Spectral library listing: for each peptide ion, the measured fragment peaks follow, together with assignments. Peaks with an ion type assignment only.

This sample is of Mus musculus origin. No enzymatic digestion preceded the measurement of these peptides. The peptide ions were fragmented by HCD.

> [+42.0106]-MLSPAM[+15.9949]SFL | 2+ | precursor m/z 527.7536
104.053	18	immonium M
120.081	100	immonium F
132.102	38	y1
146.064	31	a1
174.058	27	b1
238.119	6	internal SPA-H2O
256.129	11	internal SPA
279.170	11	y2
287.142	46	b2
316.133	48	internal PAM[+15.9949]
374.175	9	b3
382.143	6	internal M[+15.9949]SF
403.165	34	internal SPAM[+15.9949]
550.233	7	internal PAM[+15.9949]SF
617.330	9	y6-CH4SO
681.328	15	y6
768.360	8	y7
Assignment confidence: firm, 99%

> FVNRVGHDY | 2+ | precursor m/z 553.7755
110.072	39	immonium H
120.081	100	immonium F
136.076	25	immonium Y
182.081	10	y1
219.149	60	a2
247.144	15	b2
297.108	10	y2
310.115	9	internal GHD
405.722	18	b7++
463.236	50	b8++
480.238	14	y8++
517.288	11	b4
673.380	18	b6
810.437	13	b7
860.401	33	y7
959.469	12	y8
Assignment confidence: firm, 99%